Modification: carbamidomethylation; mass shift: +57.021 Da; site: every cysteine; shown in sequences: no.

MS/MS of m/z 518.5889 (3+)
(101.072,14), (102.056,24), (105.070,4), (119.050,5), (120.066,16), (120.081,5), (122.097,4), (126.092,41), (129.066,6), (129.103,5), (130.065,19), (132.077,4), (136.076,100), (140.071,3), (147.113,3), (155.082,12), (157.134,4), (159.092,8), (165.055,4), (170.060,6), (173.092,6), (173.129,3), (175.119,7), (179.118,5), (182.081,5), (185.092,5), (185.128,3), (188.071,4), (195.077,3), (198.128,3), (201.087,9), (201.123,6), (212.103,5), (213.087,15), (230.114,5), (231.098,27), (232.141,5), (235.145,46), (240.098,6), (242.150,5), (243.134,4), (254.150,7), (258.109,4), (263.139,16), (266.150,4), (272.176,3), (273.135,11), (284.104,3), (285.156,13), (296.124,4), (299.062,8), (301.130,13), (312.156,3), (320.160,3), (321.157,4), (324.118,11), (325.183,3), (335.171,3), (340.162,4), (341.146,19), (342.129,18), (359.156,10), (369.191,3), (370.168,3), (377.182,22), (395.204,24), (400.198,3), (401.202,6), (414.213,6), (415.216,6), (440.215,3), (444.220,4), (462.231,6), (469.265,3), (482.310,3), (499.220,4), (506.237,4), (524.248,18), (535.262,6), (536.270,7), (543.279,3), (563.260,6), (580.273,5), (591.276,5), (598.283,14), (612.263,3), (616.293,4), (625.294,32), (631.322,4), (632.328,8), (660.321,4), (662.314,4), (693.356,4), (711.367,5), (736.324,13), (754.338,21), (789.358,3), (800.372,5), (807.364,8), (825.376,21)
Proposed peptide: QSLEASLAETEGRY (almost certain)
Modifications: none
Calculated mass: 1552.7369 Da
Mass error: +5.1 ppm
Share of listed intensity explained: 36%
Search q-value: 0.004
Protein match: Keratin, type I cytoskeletal 10 (KRT10, P13645)
Location: 387-400
Taxon: Homo sapiens
Precursor neutral mass: 1552.745 Da
Specificity: one end was not made by the enzyme
Assigned peaks: 182.081 -> y1+ | 395.204 -> y3+ | 524.248 -> y4+ | 625.294 -> y5+ | 754.338 -> y6+ | 825.376 -> y7+ | 616.293 -> b6+ | 321.157 -> y2-NH3+ | 506.237 -> y4-H2O+ | 736.324 -> y6-H2O+ | 807.364 -> y7-H2O+ | 312.156 -> b3-NH3+ | 440.215 -> b4-H2O+ | 598.283 -> b6-H2O+ | 711.367 -> b7-H2O+ | 101.072 -> a1+ | 401.202 -> internal SLEA | 415.216 -> internal LAET | 444.220 -> internal TEGR | 102.056 -> imm(E) | 136.076 -> imm(Y)

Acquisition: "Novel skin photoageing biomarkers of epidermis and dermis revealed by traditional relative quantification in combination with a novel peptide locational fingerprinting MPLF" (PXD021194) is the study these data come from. Species sampled: Homo sapiens. Sample details: material: skin epidermis. Proteins were subjected to digestion with trypsin. Precursors were fragmented using HCD; instrument: Q Exactive.